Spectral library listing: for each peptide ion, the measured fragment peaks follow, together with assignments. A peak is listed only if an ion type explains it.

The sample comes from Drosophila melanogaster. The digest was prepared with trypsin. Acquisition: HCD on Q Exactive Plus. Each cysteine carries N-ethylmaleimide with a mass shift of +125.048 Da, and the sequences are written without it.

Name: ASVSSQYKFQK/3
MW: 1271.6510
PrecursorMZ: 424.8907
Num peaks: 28
101.071 21 imm Q
120.081 8 imm F
129.102 34 y1-H2O
130.087 12 y1-NH3
131.082 48 a2
136.076 9 imm Y
147.113 23 y1
159.077 41 b2
159.113 50 int. SV-CO
169.097 6 int. SV-H2O
175.072 7 int. SS
187.108 23 int. SV
216.098 6 int. SQ
240.134 9 b3-H2O
258.145 6 b3
422.240 8 y3
455.744 5 y7-H2O^2+
464.749 29 y7^2+
499.259 7 y8-H2O^2+
499.757 8 y8-H2O^2+ isotope
508.265 100 y8^2+
550.336 9 y4
557.799 41 y9^2+
601.314 27 y10^2+
713.398 19 y5
841.460 7 y6
928.491 13 y7
1015.521 22 y8
Probability correct: 99%

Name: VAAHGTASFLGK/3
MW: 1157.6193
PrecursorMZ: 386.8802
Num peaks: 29
84.081 16 imm K-NH3
86.097 34 imm L/I
110.072 42 imm H
120.081 24 imm F
129.102 22 y1-H2O
130.086 9 y1-NH3
143.118 30 a2
147.113 21 y1
171.113 12 b2
186.124 12 y2-H2O
195.088 7 int. HG
204.135 59 y2
209.103 23 int. AH
280.140 26 int. AAH
317.219 25 y3
450.241 18 y9-H2O^2+
459.246 100 y9^2+
464.287 11 y4
485.761 7 y10-H2O^2+
494.765 31 y10^2+
521.278 25 y11-H2O^2+
530.283 79 y11^2+
551.320 17 y5
590.306 5 b7-H2O
622.357 8 y6
677.336 5 b8-H2O
723.406 9 y7
762.416 6 y8-H2O
780.425 42 y8
Probability correct: 99%

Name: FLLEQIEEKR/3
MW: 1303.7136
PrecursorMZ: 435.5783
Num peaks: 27
101.071 7 imm Q
102.056 5 imm E
120.081 100 imm F
175.119 12 y1
199.181 7 int. LL-CO
215.139 18 int. LE-CO
227.175 4 int. LL
233.165 48 a2
243.134 12 int. LE
258.109 3 int. EQ
261.160 11 b2
303.214 9 y2
371.193 8 int. LEQ
392.720 9 y6-H2O^2+
393.211 10 y6-NH3^2+
401.725 9 y6^2+
432.256 6 y3
457.240 15 y7-H2O^2+
466.246 10 y7^2+
522.788 40 y8^2+
543.289 2 y4-H2O
561.300 15 y4
579.330 11 y9^2+
674.384 14 y5
785.415 4 y6-NH3
802.443 17 y6
931.486 7 y7
Probability correct: 99%